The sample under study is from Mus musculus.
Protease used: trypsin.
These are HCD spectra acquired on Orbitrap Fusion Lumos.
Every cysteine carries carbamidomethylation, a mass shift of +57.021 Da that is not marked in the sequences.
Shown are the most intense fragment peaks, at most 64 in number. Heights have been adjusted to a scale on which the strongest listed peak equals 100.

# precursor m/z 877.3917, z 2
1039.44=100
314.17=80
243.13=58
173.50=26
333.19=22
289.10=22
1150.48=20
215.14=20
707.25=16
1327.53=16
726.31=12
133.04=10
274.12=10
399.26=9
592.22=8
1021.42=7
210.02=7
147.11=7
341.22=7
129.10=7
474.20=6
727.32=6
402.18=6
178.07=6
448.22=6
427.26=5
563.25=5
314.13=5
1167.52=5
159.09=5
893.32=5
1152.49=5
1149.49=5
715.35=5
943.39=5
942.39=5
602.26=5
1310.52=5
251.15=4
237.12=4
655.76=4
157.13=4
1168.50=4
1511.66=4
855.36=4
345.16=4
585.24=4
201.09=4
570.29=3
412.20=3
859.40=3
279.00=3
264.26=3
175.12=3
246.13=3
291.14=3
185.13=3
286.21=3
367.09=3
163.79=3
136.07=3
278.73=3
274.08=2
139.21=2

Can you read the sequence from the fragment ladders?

A precursor at m/z 877.3917 with charge 2+ means a neutral mass of 1752.769 Da.

y ladder, read from the C-terminal end, beginning with water plus a proton (19.018):
y1 147.11: +128.09 = K
y2 333.19: +186.08 = W
y3 448.22: +115.03 = D
y4 563.25: +115.03 = possibly D
y5 726.31: +163.06 = Y
y6 855.36: +129.05 = E
y7 942.39: +87.03 = S
y8 1039.44: +97.05 = P
y9 1167.52: +128.08 = Q
y 1511.66: +344.14 = an unread stretch
Delta (MH+ - last y): 242.12 = a gap consistent with E + L/I, or N + Q

b series, read from the N-terminus, beginning at a proton (1.007):
b2 243.13: +242.12 = a gap consistent with E + L/I, or K + N
b3 314.17: +71.04 = A
b4 427.26: +113.09 = L/I
b6 715.35: +288.09 = a gap consistent with C(+57.02) + Q

Given the precursor mass, the b ion at 427.26 and the y ion at 1167.52 break bonds that are 160.00 apart: C(+57.02)

Combined: [242.12]ALCQPSEY[115.03]DWK. These steps give only the mass of each gap. L is written for L/I.

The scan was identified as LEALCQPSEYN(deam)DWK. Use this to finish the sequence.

The gap of 242.12 is LE, calculated 242.127.
The gap of 115.03 is N(deam), calculated 115.027.
Total: 1752.767 Da calculated, 1752.769 Da from the precursor.

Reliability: 99%
What each peak is: y1 +K (147.11) | y2 +W (333.19) | y3 +D (448.22) | y4 +N(deam) (563.25) | y5 +Y (726.31) | y6 +E (855.36) | y7 +S (942.39) | y8 +P (1039.44) | y9 +Q (1167.52) | y10 +C (1327.53) | y12 +AL (1511.66) | b2 +LE (243.13) | b3 +A (314.17) | b4 +L (427.26) | b6 +CQ (715.35) | y1-H2O (129.10) | y8-H2O (1021.42) | y9-H2O (1149.49) | y9-NH3 (1150.48) | y10-NH3 (1310.52) | y10-NH3++ (655.76) | a2 (215.14) | a4 (399.26) | internal-AL-CO (157.13) | internal-AL (185.13) | internal-EA (201.09) | internal-LC-CO (246.13) | internal-LC (274.12) | internal-CQ (289.10) | internal-ALC (345.16) | internal-LCQ (402.18) | internal-EALC (474.20) | internal-PSEYN(deam) (592.22) | internal-PSEYN(deam)D (707.25) | immonium C(cam) (133.04) | immonium Y (136.07) | immonium W (159.09) | y7 isotope (943.39)